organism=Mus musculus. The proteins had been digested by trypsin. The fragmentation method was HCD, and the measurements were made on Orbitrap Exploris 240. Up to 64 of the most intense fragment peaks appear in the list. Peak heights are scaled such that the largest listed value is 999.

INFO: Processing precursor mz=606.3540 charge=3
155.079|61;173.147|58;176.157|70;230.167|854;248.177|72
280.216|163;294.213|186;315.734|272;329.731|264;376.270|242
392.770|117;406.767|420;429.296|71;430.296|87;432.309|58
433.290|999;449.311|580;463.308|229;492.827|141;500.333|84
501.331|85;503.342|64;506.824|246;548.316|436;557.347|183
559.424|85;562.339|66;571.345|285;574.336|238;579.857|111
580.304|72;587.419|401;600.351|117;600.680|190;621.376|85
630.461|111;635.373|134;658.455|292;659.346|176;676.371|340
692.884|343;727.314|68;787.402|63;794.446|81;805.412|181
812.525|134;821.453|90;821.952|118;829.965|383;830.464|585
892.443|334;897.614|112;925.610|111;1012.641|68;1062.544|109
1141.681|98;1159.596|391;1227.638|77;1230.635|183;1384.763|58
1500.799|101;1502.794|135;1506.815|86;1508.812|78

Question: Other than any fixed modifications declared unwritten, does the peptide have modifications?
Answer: Yes, modified as follows: a TMT 6/10/11-plex tag on the N-terminus, a TMT 6/10/11-plex tag on K1, deamidation on N9 and a TMT 6/10/11-plex tag on K11.

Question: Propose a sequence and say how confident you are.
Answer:
1. [+229.1629]-K[+229.1629]APGLSEQN[+0.9840]GK[+229.1629] | very high, 99%

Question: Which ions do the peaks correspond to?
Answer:
| m/z | ion |
|---|---|
| 155.08 | int. PG |
| 230.17 | tag ion |
| 294.21 | b1++ |
| 329.73 | b2++ |
| 376.27 | y1 |
| 406.77 | b4++ |
| 433.29 | y2 |
| 463.31 | b5++ |
| 506.82 | b6++ |
| 548.32 | y3 |
| 559.42 | a1 |
| 562.34 | b7-H2O++ |
| 571.35 | b7++ |
| 580.30 | y9++ |
| 587.42 | b1 |
| 600.35 | precursor-H2O+++ |
| 600.68 | precursor-NH3+++ |
| 630.46 | a2 |
| 635.37 | b8++ |
| 658.46 | b2 |
| 659.35 | y4-NH3 |
| 676.37 | y4 |
| 692.88 | b9++ |
| 787.40 | y5-H2O |
| 805.41 | y5 |
| 812.53 | b4 |
| 892.44 | y6 |
| 897.61 | a5 |
| 925.61 | b5 |
| 1012.64 | b6 |
| 1062.54 | y8 |
| 1141.68 | b7 |
| 1159.60 | y9 |
| 1230.64 | y10 |
| 1384.76 | b9 |

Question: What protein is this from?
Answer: Regulating synaptic membrane exocytosis protein 1 (Rims1, Q99NE5), residues 295 to 305.

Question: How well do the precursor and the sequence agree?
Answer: From the calculated m/z, 606.3627, an error of -14.4 ppm follows.

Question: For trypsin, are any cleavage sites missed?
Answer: 1, after K1.